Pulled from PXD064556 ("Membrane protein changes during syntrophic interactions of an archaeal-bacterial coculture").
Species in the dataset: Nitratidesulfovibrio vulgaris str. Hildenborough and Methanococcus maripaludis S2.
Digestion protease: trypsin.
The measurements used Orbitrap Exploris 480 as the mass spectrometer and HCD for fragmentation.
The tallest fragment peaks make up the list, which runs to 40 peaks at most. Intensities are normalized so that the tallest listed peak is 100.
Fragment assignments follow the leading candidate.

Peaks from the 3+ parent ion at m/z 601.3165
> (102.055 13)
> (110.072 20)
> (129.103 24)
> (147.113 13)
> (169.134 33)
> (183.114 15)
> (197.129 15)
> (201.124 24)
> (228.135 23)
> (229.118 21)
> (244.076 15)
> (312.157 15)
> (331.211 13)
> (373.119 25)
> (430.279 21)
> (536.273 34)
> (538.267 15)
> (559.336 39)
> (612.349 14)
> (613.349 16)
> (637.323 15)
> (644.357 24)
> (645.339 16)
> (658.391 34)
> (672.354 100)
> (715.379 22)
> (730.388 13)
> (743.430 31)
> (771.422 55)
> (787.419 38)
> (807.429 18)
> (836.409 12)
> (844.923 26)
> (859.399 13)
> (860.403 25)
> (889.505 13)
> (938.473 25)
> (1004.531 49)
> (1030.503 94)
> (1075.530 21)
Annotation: 147.113 (y1); 536.273 (y4); 637.323 (y5); 807.429 (y7); 938.473 (y8); 1075.530 (y9); 538.267 (y9^2); 645.339 (y11^2); 730.388 (y13^2); 787.419 (y14^2); 844.923 (y15^2); 229.118 (b2); 129.103 (y1-H2O); 836.409 (y15-NH3^2); 201.124 (a2); 102.055 (immonium E); 110.072 (immonium H)
Interpretation: LDNGLTLHMAVTPYEK 0.99
Calculated monoisotopic mass: 1800.9080 Da
Error: +10.9 ppm
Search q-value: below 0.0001
Protein match: Peptidase, M16 family, putative (DVU_2379, Q729H2)
Taxon: Nitratidesulfovibrio vulgaris
Order taken from the database: G4-L5, T6-L7, A10-V11, P13-E15